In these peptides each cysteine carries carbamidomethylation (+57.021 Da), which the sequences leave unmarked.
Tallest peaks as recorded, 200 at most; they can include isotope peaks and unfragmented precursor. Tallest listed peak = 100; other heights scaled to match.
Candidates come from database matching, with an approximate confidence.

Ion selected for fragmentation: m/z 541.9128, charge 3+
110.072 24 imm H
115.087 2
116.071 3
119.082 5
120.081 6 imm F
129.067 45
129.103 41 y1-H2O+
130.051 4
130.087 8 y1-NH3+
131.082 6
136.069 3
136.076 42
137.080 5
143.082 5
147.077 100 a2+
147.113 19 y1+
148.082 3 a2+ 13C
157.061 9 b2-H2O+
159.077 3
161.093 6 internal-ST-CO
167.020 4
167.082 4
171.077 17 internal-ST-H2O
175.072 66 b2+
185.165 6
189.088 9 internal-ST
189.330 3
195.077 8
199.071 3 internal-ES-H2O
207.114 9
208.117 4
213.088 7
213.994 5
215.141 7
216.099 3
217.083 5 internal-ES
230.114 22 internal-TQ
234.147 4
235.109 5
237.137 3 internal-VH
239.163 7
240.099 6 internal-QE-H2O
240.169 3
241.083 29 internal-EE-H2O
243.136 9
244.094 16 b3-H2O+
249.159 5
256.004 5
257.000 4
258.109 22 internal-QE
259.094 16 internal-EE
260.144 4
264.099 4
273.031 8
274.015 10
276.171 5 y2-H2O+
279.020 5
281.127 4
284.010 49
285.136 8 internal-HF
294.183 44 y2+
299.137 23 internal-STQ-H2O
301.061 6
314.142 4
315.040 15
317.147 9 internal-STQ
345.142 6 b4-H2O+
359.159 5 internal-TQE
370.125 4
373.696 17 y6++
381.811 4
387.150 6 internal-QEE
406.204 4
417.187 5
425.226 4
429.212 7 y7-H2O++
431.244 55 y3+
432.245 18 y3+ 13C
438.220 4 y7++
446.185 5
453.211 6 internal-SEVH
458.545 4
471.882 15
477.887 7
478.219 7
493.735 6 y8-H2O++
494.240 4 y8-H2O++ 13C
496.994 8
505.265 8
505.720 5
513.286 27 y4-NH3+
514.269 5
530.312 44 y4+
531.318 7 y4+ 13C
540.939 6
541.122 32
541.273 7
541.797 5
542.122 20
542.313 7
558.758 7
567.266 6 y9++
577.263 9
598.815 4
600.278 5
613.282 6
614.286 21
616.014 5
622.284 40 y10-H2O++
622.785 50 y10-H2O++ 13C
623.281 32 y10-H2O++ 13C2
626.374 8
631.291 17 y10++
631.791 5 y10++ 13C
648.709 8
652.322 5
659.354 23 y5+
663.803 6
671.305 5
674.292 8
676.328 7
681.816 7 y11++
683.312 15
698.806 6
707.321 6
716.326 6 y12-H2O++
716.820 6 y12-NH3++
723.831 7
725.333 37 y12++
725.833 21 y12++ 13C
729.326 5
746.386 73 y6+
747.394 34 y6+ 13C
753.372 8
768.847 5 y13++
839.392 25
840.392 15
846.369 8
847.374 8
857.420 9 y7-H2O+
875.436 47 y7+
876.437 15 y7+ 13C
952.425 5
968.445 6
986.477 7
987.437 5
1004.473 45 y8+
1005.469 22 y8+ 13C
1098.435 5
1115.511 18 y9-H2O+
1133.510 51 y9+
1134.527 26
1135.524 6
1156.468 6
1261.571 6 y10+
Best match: SSSTQEEESEVHFK
ID confidence: 99%
Modifications: none | Molecular formula: C67H102N18O29 | Calculated mass: 1622.7060 Da | Explained intensity: 63% | Backbone bonds with an ion: 13 of 13 | Protein: TOX high mobility group box family member 2 (TOX2, Q96NM4) | Residues: 213-226 | Observed mass: 1622.717 Da

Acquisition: Sample from Homo sapiens. Fragmentation type: HCD.